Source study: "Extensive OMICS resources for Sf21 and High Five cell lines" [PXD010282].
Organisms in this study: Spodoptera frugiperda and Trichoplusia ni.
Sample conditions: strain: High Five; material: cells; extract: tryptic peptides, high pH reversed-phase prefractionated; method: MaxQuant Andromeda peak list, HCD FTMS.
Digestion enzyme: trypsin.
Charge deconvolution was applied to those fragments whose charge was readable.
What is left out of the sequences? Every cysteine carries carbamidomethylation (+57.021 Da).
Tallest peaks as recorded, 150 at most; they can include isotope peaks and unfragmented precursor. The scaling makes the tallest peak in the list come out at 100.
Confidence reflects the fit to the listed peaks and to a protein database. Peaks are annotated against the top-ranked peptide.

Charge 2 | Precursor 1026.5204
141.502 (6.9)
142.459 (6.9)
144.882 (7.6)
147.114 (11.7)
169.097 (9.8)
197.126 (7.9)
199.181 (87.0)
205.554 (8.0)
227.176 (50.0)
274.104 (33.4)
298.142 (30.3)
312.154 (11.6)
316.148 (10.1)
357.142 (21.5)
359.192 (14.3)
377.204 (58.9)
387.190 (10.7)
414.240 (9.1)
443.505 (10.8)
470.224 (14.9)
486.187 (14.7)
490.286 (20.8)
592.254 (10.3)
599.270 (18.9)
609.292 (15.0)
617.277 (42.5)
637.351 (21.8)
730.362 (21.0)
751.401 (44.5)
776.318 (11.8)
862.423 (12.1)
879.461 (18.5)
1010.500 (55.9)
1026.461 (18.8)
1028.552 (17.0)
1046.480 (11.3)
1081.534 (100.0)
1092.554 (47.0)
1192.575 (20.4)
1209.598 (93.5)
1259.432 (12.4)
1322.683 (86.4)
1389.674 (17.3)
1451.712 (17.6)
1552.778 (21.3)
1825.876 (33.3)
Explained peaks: 147.114 (y1) | 199.181 (a2) | 227.176 (b2) | 274.104 (internal SDA) | 298.142 (internal ISD-H2O) | 316.148 (internal ISD) | 359.192 (y3-H2O) | 377.204 (y3) | 387.190 (internal ISDA) | 490.286 (y4) | 637.351 (y5) | 730.362 (b7) | 751.401 (y6) | 862.423 (y7-NH3) | 879.461 (y7) | 1010.500 (y8) | 1081.534 (y9) | 1192.575 (y10-NH3) | 1209.598 (y10) | 1322.683 (y11) | 1451.712 (y12) | 1552.778 (y13) | 1825.876 (y16)
Top candidate: IISDATELQAMQNFITEK (99%)
PTMs: none
Chemical formula: C89H146N22O31S
Calculated mass: 2051.0245 Da
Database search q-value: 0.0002
From protein: Unconventional myosin-IXa-like isoform X1 (LOC113503375, A0A7E5WK61)
Protein positions: 1536-1553
Order taken from the database: S3-A5, T16-E17